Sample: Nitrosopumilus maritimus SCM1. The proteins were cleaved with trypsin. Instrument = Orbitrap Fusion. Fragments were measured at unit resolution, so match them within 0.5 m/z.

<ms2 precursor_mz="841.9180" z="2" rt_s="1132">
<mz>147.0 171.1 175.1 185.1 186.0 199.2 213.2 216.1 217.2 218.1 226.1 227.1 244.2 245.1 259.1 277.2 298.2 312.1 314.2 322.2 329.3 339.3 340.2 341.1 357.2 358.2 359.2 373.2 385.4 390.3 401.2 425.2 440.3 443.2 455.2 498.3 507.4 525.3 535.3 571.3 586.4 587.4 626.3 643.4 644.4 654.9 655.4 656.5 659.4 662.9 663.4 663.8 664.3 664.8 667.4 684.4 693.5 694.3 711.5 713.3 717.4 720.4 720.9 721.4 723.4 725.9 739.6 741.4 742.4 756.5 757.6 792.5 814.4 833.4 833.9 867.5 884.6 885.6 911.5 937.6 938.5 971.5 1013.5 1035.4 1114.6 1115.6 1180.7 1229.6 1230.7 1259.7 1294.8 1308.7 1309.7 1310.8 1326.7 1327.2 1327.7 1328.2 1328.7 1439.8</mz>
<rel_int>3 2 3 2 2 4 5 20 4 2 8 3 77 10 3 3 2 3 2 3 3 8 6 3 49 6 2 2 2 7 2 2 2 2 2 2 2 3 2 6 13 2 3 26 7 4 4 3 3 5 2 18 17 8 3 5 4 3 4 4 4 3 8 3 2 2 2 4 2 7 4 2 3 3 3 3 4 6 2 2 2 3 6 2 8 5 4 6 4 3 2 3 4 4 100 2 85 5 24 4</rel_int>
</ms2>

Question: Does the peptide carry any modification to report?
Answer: Nope.

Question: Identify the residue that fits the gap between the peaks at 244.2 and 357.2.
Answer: The step is 113.0; leucine or isoleucine (L/I) has residue mass 113.1 and matches it.

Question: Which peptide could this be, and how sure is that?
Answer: NEIPDTEQLGPVNEK
Certainty: 99%

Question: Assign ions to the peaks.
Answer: 216.1 a2, 226.1 b2-H2O, 244.2 b2, 329.3 a3, 339.3 b3-H2O, 357.2 b3, 358.2 b3 isotope, 373.2 y3-NH3, 390.3 y3, 586.4 y5, 587.4 y5 isotope, 626.3 y6-NH3, 643.4 y6, 644.4 y6 isotope, 663.8 y12²⁺, 756.5 y7, 757.6 y7 isotope, 867.5 y8-NH3, 884.6 y8, 1013.5 y9, 1114.6 y10, 1115.6 y10 isotope, 1229.6 y11, 1230.7 y11 isotope, 1308.7 y12-H2O, 1309.7 y12-NH3, 1310.8 y12-NH3 isotope, 1326.7 y12, 1439.8 y13

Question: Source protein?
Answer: Fe(2+)-trafficking protein (Nmar_1422, A9A3Q6), residues 10 to 24.

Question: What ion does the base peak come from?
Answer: The ion observed at m/z 1326.7 is y12. It represents the last 12 residues (PDTEQLGPVNEK), charge 1+.

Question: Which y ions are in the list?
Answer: y3, y5, y6, y7, y8, y9, y10, y11, y12 and y13.

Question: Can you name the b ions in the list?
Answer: b2 and b3.